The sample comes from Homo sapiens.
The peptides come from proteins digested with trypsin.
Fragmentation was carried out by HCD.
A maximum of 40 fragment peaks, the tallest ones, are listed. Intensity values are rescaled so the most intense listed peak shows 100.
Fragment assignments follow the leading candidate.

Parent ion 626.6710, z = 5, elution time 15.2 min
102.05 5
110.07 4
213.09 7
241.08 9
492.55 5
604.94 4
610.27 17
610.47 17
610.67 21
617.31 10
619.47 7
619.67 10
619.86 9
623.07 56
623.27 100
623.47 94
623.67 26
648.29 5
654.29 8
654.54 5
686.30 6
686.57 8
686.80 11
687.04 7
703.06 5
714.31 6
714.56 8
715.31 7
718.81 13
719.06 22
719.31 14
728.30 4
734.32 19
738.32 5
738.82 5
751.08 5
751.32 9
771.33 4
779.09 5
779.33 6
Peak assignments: 738.32 y11²⁺, 492.55 y11³⁺, 604.94 y14³⁺ +ISH, 686.30 y16³⁺ +DE, 715.31 y17³⁺ +S, 734.32 y18³⁺ +G, 241.08 b2-NH3, 654.29 b5-H2O, 623.07 precursor-H2O⁵⁺, 623.27 precursor-NH3⁵⁺, 102.05 imm(E), 110.07 imm(H), 623.47 precursor-NH3⁵⁺ iso1, 623.67 precursor-NH3⁵⁺ iso2, 738.82 y11²⁺ iso1
Possible identities:
1. QEEEREQGSDEISHHEKM(+15.99)EEEDKER	60%
2. anything else	40%